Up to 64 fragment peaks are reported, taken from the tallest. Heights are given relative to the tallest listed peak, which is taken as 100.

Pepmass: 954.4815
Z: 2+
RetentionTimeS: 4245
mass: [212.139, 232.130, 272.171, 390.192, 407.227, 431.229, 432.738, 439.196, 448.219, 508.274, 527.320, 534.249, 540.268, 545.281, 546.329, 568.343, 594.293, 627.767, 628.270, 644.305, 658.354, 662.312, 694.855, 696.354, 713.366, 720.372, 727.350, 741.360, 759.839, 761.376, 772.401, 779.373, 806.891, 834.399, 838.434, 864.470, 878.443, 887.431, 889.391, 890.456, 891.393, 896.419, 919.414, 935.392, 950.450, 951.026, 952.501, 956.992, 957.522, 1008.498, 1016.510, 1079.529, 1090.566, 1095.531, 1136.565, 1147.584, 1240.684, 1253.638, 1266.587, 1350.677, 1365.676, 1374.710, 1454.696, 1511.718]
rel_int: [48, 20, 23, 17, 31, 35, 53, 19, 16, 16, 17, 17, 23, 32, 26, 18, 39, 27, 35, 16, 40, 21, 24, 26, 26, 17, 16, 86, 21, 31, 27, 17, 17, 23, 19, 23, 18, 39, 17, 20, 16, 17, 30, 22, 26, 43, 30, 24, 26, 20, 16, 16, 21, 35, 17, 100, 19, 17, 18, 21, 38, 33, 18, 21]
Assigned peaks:
ion	m/z
y3+ +QQR	431.229
y4+ +N	545.281
y5+ +L	658.354
y7+ +GG	772.401
y8+ +D	887.431
y10+ +FL	1147.584
y12+ +QV	1374.710
b5+	534.249
b6+ +Q	662.312
b7+ +V	761.376
b10+ +FLD	1136.565
b6-H2O+	644.305
b8-H2O+	890.456
ID: SEGFLQVFLDGGLNQQR (0.99)
Chemical formula: C84H130N24O27; Mass error: -2.8 ppm; Matched intensity: 25%

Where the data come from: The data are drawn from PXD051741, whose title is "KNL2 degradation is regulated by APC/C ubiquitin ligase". The sample comes from Arabidopsis thaliana. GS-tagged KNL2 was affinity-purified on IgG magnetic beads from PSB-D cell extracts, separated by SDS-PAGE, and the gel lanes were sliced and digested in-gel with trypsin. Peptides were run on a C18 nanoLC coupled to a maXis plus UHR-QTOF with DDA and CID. Recorded for this sample: extract: IgG bead affinity purification, in-gel tryptic digest. Protease used: trypsin. Mass spectrometer: maXis.